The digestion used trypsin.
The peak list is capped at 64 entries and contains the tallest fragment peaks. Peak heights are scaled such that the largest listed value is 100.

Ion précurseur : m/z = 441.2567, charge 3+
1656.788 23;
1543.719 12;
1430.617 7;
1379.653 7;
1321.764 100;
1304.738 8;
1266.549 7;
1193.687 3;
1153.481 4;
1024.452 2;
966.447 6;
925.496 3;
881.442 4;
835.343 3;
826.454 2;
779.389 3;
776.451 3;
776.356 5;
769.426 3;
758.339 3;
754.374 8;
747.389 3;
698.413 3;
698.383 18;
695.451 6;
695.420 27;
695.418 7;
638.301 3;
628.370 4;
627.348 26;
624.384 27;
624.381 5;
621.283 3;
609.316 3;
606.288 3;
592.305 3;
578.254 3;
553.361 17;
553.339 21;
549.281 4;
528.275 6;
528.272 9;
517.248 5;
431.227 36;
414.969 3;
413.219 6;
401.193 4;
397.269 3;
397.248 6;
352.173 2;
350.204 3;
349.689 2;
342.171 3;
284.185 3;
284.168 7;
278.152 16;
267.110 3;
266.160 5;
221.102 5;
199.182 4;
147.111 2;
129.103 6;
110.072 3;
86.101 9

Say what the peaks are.
y1: 147.111
y2: 284.168
y3: 397.248
y5: 553.339
y6: 624.384
y7: 695.420
y13: 1193.687
b5: 431.227
b6: 528.275
b7: 627.348
b8: 698.383
b8^2+: 349.689
b9: 769.426
b10: 826.454
b11: 925.496
y1-H2O: 129.103
y2-H2O: 266.160
b4-H2O: 342.171
b5-H2O: 413.219
prec: 1321.764
immonium H: 110.072

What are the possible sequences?
#1 KGSSAPVAAGVIHK | very strong, 99%

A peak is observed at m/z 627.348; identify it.
m/z 627.348 = b7; the first 7 residues (KGSSAPV), charge 1+.

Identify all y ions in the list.
y1, y2, y3, y5, y6, y7 and y13.

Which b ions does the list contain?
b5, b6, b7, b8, b9, b10 and b11.

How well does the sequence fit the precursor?
The calculated m/z comes out at 441.2577, for an error of -2.4 ppm.